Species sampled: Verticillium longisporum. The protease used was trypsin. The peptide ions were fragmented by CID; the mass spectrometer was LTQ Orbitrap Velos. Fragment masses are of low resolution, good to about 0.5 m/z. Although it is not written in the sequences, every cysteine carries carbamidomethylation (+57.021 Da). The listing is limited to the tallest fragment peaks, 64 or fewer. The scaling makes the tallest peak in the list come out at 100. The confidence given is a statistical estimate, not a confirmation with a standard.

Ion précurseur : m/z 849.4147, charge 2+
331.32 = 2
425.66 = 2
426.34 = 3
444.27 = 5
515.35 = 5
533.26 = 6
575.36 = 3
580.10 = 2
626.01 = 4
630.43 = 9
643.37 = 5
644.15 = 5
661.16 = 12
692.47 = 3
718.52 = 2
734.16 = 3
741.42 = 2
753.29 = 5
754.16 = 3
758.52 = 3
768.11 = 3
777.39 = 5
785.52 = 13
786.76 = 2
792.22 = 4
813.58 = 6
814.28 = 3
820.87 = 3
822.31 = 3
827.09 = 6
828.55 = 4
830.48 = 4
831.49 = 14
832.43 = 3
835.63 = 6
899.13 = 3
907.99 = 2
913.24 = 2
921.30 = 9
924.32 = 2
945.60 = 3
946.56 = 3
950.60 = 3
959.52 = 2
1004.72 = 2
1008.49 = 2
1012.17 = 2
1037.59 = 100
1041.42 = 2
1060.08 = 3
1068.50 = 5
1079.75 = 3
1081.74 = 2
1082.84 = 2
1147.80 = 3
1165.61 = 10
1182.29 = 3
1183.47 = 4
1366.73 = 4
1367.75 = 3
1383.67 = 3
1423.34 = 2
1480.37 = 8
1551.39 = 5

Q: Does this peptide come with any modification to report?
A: Yes, it bears dioxidation on W5.

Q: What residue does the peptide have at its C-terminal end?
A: Lysine (K).

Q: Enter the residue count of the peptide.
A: 15 residues long.

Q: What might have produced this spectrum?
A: GAADW[+31.9898]QPYFDALLAK
Chance of being right: 90%

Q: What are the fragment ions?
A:
- y9, 1037.59
- y13²⁺, 785.52
- b6, 661.16
- y10, 1165.61
- b8, 921.30
- y6, 630.43
- b13, 1480.37
- b5, 533.26
- y7, 777.39
- b6-NH3, 644.15
- y4, 444.27
- b6-H2O, 643.37
- y5, 515.35
- b9, 1068.50
- y11-NH3, 1366.73
- b10, 1183.47
- y11, 1383.67
- y14²⁺, 820.87
- y4-H2O, 426.34
- y11²⁺, 692.47
- y3, 331.32